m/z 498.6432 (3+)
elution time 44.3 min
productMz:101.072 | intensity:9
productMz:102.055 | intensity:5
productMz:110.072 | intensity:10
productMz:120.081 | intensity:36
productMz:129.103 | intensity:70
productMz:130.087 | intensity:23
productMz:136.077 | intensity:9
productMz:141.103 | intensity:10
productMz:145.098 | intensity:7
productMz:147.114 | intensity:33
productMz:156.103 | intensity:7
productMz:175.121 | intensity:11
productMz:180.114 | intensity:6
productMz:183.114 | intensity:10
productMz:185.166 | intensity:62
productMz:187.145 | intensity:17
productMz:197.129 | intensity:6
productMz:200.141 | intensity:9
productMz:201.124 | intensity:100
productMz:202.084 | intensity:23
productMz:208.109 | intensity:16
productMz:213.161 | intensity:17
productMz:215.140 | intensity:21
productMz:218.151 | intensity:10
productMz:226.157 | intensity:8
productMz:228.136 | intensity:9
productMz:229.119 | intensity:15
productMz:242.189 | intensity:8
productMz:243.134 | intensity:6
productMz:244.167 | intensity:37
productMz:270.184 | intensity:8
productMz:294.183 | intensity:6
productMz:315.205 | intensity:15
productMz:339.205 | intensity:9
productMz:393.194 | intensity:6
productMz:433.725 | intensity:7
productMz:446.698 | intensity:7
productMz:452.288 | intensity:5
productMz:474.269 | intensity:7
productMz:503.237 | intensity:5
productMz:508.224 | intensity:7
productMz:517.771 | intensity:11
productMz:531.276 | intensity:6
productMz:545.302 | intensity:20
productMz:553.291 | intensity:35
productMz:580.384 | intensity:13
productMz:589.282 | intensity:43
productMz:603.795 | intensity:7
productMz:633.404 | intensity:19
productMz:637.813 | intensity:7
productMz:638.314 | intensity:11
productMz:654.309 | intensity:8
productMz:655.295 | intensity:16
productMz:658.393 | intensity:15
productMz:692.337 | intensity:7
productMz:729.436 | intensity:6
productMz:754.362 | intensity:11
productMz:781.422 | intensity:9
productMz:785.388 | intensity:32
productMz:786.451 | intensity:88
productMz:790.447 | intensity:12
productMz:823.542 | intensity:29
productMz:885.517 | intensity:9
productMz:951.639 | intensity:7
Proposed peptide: DLSNIKPIQLKPK
Estimated confidence: 0.85
Monoisotopic mass: 1492.8977 Da
Precursor error: +6.7 ppm
Explained intensity: 34%
Bond coverage: 5 of 12
From protein: Pyruvate dehydrogenase complex protein X component, mitochondrial (PDX1, P16451)
Residues: 232-244
Species: Saccharomyces cerevisiae
Termini: one end was not made by the enzyme
Order not fixed by the main ion series: D1-L2, S3-I5, P7-K11
Annotation: 147.114: y1, 244.167: y2, 823.542: y7, 951.639: y8, 633.404: y11++, 229.119: b2, 129.103: y1-H2O, 130.087: y1-NH3, 226.157: y2-H2O, 201.124: a2, 339.205: internal PIQ, 452.288: internal PIQL, 580.384: internal PIQLK, 101.072: immonium Q

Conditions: In terms of species, the sample is from Saccharomyces cerevisiae. Sample conditions: material: mitochondria; genotype: fmp40 deletion; method: Orbitrap Exploris 480, DDA positive mode. Peptides were produced with trypsin as the protease. Precursor fragmentation: HCD.